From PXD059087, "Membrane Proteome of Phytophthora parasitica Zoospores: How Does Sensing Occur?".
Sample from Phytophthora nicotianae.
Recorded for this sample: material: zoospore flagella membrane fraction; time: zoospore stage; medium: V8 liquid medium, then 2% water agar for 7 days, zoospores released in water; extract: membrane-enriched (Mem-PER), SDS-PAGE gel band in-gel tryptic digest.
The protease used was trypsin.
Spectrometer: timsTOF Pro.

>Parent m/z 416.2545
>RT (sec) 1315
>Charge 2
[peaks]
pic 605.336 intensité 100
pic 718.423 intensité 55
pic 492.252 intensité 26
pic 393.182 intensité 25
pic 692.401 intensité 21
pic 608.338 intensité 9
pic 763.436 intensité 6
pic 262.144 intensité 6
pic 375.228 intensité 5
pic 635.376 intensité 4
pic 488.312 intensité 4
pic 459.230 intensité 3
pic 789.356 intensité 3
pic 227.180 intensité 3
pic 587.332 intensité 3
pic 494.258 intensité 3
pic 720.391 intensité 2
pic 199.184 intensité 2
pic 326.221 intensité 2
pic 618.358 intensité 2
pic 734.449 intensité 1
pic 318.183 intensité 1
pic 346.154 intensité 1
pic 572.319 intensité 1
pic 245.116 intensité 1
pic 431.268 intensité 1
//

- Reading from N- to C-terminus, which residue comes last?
  Lysine [K].

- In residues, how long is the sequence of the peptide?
  7 residues in total.

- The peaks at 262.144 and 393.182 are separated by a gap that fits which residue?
  The residue matching the gap of 131.038 is methionine (M), residue mass 131.040.

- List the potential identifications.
  * IIIVMDK (confidence 98%)

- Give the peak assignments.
  y5 = 605.34, y6 = 718.42, y4 = 492.25, y3 = 393.18, y2 = 262.14, int. IVMD = 459.23, b2 = 227.18, y5-H2O = 587.33, a2 = 199.18, y2-NH3 = 245.12